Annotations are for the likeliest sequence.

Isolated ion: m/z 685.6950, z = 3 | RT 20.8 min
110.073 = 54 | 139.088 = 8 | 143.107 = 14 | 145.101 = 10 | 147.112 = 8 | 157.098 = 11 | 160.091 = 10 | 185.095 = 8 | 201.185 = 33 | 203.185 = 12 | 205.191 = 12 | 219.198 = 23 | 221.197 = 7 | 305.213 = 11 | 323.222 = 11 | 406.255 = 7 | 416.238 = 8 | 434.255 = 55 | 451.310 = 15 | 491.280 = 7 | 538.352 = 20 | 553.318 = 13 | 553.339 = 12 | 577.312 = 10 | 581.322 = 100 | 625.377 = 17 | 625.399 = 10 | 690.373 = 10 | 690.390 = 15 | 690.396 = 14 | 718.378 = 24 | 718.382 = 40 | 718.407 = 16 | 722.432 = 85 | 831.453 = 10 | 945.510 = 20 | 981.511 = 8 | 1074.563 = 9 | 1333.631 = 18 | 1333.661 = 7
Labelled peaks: 110.073 -> imm(H), 305.213 -> tag ion, 406.255 -> a1, 416.238 -> b4^2, 434.255 -> b1, 451.310 -> y1, 538.352 -> y2, 553.339 -> a2, 581.322 -> b2, 625.377 -> y3, 690.390 -> a3, 718.382 -> b3, 722.432 -> y4, 831.453 -> b4, 945.510 -> b5, 981.511 -> y7, 1074.563 -> b6, 1333.631 -> b9
Suggested sequence: [iTRAQ8plex]-EFHLNESGDPSSK[iTRAQ8plex] [0.99]
Modified residues: an iTRAQ 8-plex tag on the N-terminus and an iTRAQ 8-plex tag on K13
Intensity explained: 65%
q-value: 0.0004
Precursor neutral mass: 2054.063 Da
Order not fixed by the main ion series: S7-D9

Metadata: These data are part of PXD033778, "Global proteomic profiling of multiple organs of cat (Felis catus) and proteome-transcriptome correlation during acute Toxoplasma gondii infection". The sample was sourced from Felis catus. Experimental condition: time: 7 days post-infection. Protease: trypsin. The data come from TripleTOF 5600.